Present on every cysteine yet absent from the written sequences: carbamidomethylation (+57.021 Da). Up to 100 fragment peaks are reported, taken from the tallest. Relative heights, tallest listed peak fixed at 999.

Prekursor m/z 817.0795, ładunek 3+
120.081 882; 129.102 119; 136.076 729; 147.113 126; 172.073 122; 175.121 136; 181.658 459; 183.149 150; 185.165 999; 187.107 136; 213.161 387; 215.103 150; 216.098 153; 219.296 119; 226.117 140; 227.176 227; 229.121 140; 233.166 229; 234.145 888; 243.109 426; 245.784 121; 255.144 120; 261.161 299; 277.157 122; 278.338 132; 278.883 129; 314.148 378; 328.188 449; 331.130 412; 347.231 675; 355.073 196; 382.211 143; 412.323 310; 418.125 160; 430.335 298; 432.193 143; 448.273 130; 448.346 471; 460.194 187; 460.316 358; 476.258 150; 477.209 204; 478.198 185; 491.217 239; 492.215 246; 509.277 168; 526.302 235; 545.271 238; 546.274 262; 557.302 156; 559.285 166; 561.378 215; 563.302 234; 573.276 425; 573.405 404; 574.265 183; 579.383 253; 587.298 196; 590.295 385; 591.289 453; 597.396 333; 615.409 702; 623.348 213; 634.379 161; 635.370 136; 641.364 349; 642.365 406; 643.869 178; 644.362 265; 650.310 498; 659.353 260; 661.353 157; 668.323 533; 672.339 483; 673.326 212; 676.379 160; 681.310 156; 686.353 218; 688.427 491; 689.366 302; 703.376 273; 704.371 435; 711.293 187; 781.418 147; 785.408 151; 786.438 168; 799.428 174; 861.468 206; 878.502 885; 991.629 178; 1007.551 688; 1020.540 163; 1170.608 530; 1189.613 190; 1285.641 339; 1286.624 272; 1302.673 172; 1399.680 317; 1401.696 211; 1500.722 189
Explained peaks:
| m/z | ion |
|---|---|
| 147.113 | y1 +K |
| 234.145 | y2 +S |
| 347.231 | y3 +L |
| 460.316 | y4 +L |
| 573.405 | y5 +L |
| 688.427 | y6 +D |
| 878.502 | y7 +W[Trp->Kynurenin] |
| 1007.551 | y8 +E |
| 1170.608 | y9 +Y |
| 1285.641 | y10 +D |
| 1399.680 | y11 +N |
| 1500.722 | y12 +T |
| 213.161 | b2 +LV |
| 526.302 | b6 |
| 689.366 | b7 +Y |
| 129.102 | y1-H2O |
| 861.468 | y7-NH3 |
| 509.277 | b6-NH3 |
| 672.339 | b7-NH3 |
| 185.165 | a2 |
| 243.109 | internal-NGA |
| 314.148 | internal-NGAA |
| 478.198 | internal-FTND |
| 120.081 | immonium F |
| 136.076 | immonium Y |
Likeliest peptide: LVNGAAYLFTNDYEW[Trp->Kynurenin]DLLLSK, probability 0.90
Error: -1.9 ppm
Intensity explained: 39%
Bond coverage: 15 of 20
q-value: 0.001
Protein: Adenosine kinase (adoK, P9WID5)
Species: Mycobacterium tuberculosis
Observed mass: 2448.217 Da
Stretches of unproven order: L1-V2, N3-A6, L8-F9

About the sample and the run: Sample origin: Mycobacterium tuberculosis H37Rv. Protease for the digest: trypsin. MS/MS acquired on Orbitrap Eclipse.